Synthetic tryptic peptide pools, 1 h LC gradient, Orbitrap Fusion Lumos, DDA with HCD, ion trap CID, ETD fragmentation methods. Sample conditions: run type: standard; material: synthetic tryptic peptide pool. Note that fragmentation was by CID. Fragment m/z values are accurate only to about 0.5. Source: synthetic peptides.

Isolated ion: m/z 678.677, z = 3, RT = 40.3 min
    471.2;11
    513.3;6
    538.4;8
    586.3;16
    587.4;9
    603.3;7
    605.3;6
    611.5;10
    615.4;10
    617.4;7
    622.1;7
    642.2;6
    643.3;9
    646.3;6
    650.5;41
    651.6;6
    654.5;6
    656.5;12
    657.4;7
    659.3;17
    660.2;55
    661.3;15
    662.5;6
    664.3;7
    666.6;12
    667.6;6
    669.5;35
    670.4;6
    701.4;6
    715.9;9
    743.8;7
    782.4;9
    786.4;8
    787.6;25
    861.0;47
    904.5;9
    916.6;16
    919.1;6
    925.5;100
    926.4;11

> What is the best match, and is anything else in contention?
1) AIEFSQEEWKSLDPVQK (prob. 99%)

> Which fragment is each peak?
471.2 (y4), 586.3 (y5), 786.4 (y7), 615.4 (y10^2), 743.8 (y12^2), 787.6 (y13^2), 861.0 (y14^2), 925.5 (y15^2), 782.4 (b13^2), 715.9 (b12-18^2), 659.3 (b6-17 or b11-18^2)

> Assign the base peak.
The annotation at m/z 925.5 is y15^2, which stands for the last 15 residues (EFSQEEWKSLDPVQK), charge 2+.

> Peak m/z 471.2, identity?
m/z 471.2 corresponds to y4, i.e. the last 4 residues (PVQK), charge 1+.

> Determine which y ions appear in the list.
y4, y5, y7, y10, y12, y13, y14 and y15.